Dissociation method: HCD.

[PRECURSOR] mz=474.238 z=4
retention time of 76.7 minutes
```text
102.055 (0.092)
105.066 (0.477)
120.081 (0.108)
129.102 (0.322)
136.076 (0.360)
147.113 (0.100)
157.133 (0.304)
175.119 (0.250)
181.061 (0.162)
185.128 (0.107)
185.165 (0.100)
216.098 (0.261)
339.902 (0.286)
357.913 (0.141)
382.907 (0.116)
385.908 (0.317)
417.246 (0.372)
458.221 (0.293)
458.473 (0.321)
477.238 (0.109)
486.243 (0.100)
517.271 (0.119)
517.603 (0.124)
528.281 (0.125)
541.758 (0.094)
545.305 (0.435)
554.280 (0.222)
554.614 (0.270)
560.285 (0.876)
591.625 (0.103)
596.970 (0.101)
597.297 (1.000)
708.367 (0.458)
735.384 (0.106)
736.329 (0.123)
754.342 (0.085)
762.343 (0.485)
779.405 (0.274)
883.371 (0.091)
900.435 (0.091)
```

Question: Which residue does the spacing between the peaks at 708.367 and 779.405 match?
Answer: gap=71.038; residue=alanine (A); residue mass=71.037

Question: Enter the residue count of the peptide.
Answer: It has 15 residues.

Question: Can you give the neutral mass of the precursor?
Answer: 1892.923 Da, from (m/z − 1.00728) × 4.

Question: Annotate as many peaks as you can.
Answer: 175.119 y1 +R, 417.246 y3 +LE, 545.305 y4 +Q, 708.367 y5 +Y, 779.405 y6 +A, 517.271 y12^3, 560.285 y13^3 +E, 216.098 b2 +SQ, 528.281 y4-NH3, 102.055 imm(E), 136.076 imm(Y), 517.603 y12^3 isotope

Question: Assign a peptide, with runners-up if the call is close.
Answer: SQEELREDKAYQLER
Reliability: near certain
Close rivals: nothing close

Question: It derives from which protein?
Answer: Afadin (AFDN, P55196), residues 1275 to 1289.

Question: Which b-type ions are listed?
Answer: b2.